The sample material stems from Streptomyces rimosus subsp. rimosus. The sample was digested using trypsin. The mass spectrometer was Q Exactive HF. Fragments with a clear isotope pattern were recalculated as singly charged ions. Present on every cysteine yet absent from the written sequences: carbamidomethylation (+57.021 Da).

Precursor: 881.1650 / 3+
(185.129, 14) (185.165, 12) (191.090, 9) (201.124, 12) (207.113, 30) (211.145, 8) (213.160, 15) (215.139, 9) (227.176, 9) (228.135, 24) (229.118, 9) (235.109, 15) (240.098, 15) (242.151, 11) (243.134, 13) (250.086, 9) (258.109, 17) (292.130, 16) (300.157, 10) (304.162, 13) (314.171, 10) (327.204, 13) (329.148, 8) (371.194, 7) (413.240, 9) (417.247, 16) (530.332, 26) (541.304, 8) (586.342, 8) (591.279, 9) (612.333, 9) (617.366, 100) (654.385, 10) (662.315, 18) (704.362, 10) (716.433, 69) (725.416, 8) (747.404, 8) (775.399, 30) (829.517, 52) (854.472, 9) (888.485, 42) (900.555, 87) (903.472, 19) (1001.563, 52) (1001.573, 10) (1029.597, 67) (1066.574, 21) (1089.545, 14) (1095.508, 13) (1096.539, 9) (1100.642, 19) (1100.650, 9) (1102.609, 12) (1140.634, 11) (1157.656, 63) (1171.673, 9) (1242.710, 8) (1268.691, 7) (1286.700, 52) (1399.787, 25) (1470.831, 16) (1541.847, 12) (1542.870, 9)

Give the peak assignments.
185.13 = internal LA; 185.17 = internal IV-CO; 201.12 = internal SL; 207.11 = a2; 213.16 = internal IV; 215.14 = internal LE-CO; 227.18 = internal LL; 229.12 = internal DL; 235.11 = b2; 240.10 = internal EQ-H2O; 242.15 = internal VAA; 243.13 = internal LE; 258.11 = internal EQ; 292.13 = b3; 300.16 = internal ADL; 304.16 = y2; 314.17 = internal ALE; 329.15 = internal QEA; 371.19 = internal LEQ; 413.24 = internal DLAL; 417.25 = y3; 530.33 = y4; 591.28 = b6; 617.37 = y5; 662.32 = b7; 716.43 = y6; 747.40 = a8; 775.40 = b8; 829.52 = y7; 888.49 = b9; 900.56 = y8; 1001.56 = b10; 1029.60 = y9; 1100.64 = b11; 1140.63 = y10-NH3; 1157.66 = y10; 1171.67 = b12; 1242.71 = b13; 1268.69 = y11-H2O; 1286.70 = y11; 1399.79 = y12; 1470.83 = y13; 1541.85 = y14

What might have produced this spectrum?
#1 AYGADLALLIVAALEQEALVSLIER, 0.99